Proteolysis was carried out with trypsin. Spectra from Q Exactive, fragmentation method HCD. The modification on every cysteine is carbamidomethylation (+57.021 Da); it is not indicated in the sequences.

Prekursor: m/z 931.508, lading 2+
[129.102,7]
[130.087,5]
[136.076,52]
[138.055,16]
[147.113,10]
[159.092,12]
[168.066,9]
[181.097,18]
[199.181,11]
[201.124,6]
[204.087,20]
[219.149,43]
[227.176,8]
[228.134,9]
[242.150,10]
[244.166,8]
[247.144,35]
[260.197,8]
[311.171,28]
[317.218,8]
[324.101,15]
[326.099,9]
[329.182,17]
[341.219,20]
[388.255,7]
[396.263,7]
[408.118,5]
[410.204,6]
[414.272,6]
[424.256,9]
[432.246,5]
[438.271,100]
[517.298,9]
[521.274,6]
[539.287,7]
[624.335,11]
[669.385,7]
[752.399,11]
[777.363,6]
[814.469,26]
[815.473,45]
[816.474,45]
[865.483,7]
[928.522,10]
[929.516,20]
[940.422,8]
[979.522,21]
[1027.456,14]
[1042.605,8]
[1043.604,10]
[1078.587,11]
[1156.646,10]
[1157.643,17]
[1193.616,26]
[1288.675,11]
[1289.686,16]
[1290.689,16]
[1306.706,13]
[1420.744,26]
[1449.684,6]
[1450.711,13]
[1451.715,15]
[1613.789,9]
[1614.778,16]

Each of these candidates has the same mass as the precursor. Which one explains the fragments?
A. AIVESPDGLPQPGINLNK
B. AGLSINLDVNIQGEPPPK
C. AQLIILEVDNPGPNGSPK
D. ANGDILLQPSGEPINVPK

AGLSINLDVNIQGEPPPK, candidate B. How many b and y ions does each candidate match? 2 for A, 14 for B, 2 for C and 2 for D.

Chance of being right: 0.99
Matched peaks:
129.102 → y1-H2O+
130.087 → y1-NH3+
147.113 → y1+
242.150 → b3+
244.166 → y2+
311.171 → b4-H2O+
329.182 → b4+
341.219 → y3+
424.256 → b5-H2O+
438.271 → y4+
539.287 → b6-NH3+
624.335 → y6+
752.399 → y7+
865.483 → y8+
979.522 → y9+
1078.587 → y10+
1193.616 → y11+
1306.706 → y12+
1420.744 → y13+